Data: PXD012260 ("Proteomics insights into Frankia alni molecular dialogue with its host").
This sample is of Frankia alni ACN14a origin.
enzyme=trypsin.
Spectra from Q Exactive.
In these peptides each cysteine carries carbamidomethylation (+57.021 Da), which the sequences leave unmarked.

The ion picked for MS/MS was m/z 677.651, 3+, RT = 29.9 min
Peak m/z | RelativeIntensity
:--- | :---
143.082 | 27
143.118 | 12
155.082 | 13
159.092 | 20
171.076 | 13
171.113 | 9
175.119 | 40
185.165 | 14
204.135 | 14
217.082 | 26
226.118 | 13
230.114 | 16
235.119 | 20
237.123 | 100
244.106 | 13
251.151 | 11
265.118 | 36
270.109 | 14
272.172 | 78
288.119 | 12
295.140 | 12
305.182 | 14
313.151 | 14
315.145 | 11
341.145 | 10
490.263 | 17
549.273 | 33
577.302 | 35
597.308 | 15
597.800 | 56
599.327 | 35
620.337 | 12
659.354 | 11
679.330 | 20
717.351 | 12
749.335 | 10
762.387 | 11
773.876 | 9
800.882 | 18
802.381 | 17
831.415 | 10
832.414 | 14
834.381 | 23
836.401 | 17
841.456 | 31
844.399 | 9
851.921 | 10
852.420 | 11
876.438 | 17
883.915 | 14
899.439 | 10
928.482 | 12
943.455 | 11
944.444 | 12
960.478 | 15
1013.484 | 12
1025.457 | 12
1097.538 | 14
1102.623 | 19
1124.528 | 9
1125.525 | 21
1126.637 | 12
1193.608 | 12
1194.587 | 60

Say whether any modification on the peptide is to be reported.
Yes, it is modified: oxidation on M9.

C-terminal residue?
Arginine, written R.

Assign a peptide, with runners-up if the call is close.
TYVGLYSSM(+15.99)HNYPAQQR (0.99)

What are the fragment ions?
y1 at 175.119, a2 at 237.123, b2 at 265.118, y5 at 599.327, y12^2 at 749.335, y6 at 762.387, y14-CH4SO^2 at 802.381, y14^2 at 834.381, y15-CH4SO^2 at 851.921, y15-CH4SO^2 M+1 at 852.420, y7 at 876.438, y15^2 at 883.915, y8 at 1013.484

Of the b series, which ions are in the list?
b2.

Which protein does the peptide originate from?
Band 7 domain-containing protein (FRAAL3150, Q0RL11), residues 42 to 58.

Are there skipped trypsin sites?
None were missed.

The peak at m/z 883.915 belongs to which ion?
The peak at m/z 883.915 comes from y15^2, that is, the last 15 residues (VGLYSSMHNYPAQQR), charge 2+.